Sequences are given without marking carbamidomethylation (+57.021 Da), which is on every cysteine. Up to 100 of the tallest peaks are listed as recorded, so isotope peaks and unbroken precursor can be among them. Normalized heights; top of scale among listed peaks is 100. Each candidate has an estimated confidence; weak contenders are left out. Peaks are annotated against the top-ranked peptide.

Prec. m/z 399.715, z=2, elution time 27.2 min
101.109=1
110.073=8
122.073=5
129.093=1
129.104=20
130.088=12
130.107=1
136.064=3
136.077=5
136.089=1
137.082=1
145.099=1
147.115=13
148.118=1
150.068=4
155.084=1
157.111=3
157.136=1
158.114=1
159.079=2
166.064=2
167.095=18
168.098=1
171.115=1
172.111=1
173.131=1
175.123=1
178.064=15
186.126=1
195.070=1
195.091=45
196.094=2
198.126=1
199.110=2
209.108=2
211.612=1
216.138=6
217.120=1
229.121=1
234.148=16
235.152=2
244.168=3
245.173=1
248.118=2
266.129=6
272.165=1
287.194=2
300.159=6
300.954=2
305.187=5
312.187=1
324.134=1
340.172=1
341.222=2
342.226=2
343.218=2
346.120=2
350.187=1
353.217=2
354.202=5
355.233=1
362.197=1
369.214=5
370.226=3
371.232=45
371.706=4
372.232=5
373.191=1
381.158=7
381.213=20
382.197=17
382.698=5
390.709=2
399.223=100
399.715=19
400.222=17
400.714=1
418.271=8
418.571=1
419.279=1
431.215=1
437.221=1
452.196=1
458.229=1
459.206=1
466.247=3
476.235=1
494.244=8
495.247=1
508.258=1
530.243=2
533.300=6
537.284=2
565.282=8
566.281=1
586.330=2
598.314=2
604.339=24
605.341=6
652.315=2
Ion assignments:
147.12	y1 +K
234.15	y2 +S
305.19	y3 +A
418.27	y4 +L
533.30	y5 +D
604.34	y6 +A
195.09	b2 +GH
266.13	b3 +A
381.16	b4 +D
494.24	b5 +L
565.28	b6 +A
652.32	b7 +S
129.10	y1-H2O
130.09	y1-NH3
216.14	y2-H2O
217.12	y2-NH3
586.33	y6-H2O
362.20	y7-H2O(2+)
248.12	b3-H2O
476.24	b5-H2O
167.10	a2
466.25	a5
537.28	a6
390.71	precursor-H2O(2+)
399.72	precursor(2+)
159.08	AS internal
209.11	HA internal
229.12	DL internal
272.17	LAS internal
300.16	ADL internal
324.13	HAD internal
437.22	HADL internal
101.11	immonium K
110.07	immonium H
130.11	y1-H2O iso1
148.12	y1 iso1
168.10	a2 iso1
196.09	b2 iso1
235.15	y2 iso1
495.25	b5 iso1
566.28	b6 iso1
605.34	y6 iso1
Candidate peptides:
1) GHADLASK	99%
PTMs: none
Calculated mass: 797.4032 Da
Intensity explained: 47%
Observed mass: 797.415 Da
Peptide ends: one end was not made by the enzyme

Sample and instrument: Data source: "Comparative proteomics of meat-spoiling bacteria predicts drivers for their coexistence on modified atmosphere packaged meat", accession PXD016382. Sample conditions: material: bacterial cells; medium: meat simulation medium; time: exponential growth phase. Enzymatic digestion was performed using trypsin. Measured on Q Exactive HF-X (HCD).